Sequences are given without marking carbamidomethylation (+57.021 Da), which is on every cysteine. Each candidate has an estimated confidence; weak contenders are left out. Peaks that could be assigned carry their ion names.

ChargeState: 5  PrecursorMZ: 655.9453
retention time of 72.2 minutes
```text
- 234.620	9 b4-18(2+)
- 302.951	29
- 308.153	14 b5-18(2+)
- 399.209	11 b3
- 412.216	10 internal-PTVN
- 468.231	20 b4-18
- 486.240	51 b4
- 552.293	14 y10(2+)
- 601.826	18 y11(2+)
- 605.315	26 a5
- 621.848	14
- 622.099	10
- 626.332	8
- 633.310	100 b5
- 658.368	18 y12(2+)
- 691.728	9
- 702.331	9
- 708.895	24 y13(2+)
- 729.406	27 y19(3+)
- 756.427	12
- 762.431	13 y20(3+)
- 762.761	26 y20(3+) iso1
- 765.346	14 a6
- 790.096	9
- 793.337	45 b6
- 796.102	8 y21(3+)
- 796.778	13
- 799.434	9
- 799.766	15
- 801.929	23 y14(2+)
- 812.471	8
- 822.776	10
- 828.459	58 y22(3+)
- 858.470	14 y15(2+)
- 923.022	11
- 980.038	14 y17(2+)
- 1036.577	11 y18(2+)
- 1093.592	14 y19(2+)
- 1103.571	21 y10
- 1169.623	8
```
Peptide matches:
1. RNQSFCPTVNLDKLWTLVSEQTRVNAAK: very strong
Mass error: +0.6 ppm
Matched intensity: 78%
From protein: Large ribosomal subunit protein uL15 (RPL27A, P46776)
Species: Homo sapiens
Order taken from the database: R1-Q3, D12-K13, S19-K28

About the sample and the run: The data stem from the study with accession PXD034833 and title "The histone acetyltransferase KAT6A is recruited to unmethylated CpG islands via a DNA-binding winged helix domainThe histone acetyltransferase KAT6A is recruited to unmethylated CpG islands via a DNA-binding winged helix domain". This one is from Homo sapiens. Sample details: strain: HEK293; material: cells; extract: FLAG immunoprecipitation. Protein digestion was performed with trypsin. Acquisition: HCD on Q Exactive HF.